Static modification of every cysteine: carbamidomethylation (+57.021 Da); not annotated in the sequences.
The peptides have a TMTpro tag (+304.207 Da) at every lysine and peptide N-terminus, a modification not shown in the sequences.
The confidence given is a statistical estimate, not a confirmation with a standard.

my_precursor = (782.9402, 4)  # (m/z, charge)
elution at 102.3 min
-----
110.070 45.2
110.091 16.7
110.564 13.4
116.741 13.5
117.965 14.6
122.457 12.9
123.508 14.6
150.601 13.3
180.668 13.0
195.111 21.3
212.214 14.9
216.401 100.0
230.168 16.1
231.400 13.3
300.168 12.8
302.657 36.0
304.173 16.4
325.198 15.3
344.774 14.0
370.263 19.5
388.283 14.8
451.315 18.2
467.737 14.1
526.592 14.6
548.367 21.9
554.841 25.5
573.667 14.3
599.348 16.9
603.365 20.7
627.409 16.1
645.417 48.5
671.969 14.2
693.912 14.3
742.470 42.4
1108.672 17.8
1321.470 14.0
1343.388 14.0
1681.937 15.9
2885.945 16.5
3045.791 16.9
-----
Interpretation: EEIKPPPPPLPPHPAT[Phospho]PPPK, probability 0.90
Calculated monoisotopic mass: 3127.7657 Da | Explained intensity: 33% | Source protein: Glyceraldehyde-3-phosphate dehydrogenase, testis-specific (GAPDHS, O14556) | Protein positions: 49-68
Fragment matches:
110.070 H immonium
451.315 y1
548.367 y2
554.841 b4++
599.348 internal PPPPPL
603.365 b5++
627.409 y3-H2O
645.417 y3
742.470 y4
1108.672 b4

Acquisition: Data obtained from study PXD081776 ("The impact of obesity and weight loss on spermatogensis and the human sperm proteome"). Taxonomy: Homo sapiens. Digestion: trypsin. The mass spectrometer used was Q Exactive, with HCD as the fragmentation method.